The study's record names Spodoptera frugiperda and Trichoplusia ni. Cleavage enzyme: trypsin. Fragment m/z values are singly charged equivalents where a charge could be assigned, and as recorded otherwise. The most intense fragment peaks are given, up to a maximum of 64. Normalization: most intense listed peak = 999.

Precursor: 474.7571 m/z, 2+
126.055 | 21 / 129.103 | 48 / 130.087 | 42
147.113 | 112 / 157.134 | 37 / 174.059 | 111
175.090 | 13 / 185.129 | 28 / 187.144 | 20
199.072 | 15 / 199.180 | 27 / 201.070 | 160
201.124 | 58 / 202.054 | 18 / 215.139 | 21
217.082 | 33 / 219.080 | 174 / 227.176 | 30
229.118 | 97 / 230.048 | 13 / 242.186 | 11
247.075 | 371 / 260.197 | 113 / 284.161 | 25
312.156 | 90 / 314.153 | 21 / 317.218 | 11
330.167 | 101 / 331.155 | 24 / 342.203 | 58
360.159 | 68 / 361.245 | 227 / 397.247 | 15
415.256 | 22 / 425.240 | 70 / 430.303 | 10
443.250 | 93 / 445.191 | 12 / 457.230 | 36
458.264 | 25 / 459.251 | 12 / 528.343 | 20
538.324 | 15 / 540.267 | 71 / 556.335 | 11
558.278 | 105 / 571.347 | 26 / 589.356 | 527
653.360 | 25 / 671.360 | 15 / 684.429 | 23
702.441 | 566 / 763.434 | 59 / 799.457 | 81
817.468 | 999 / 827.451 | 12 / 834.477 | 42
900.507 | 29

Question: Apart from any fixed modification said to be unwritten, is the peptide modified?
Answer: No, nothing to report.

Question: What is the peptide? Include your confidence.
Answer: MDILDTLK (0.98)

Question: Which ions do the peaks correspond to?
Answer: y1+ at 147.113, y2+ at 260.197, y3+ at 361.245, y5+ at 589.356, y6+ at 702.441, y7+ at 817.468, b2+ at 247.075, b3+ at 360.159, y1-H2O+ at 129.103, y1-NH3+ at 130.087, y2-H2O+ at 242.186, y4-H2O+ at 458.264, y5-H2O+ at 571.347, y6-H2O+ at 684.429, y7-H2O+ at 799.457, a2+ at 219.080, internal TL-CO at 187.144, internal DT-H2O at 199.072, internal IL-CO at 199.180, internal DI-CO at 201.124, internal TL at 215.139, internal DT at 217.082, internal IL at 227.176, internal DI at 229.118, internal LDT-H2O at 312.156, internal LDT at 330.167, internal DIL at 342.203, internal ILDT at 443.250, internal DILD at 457.230

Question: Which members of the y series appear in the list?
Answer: y1, y2, y3, y5, y6 and y7.

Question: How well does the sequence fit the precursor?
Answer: The calculated m/z comes out at 474.7572, for an error of -0.1 ppm.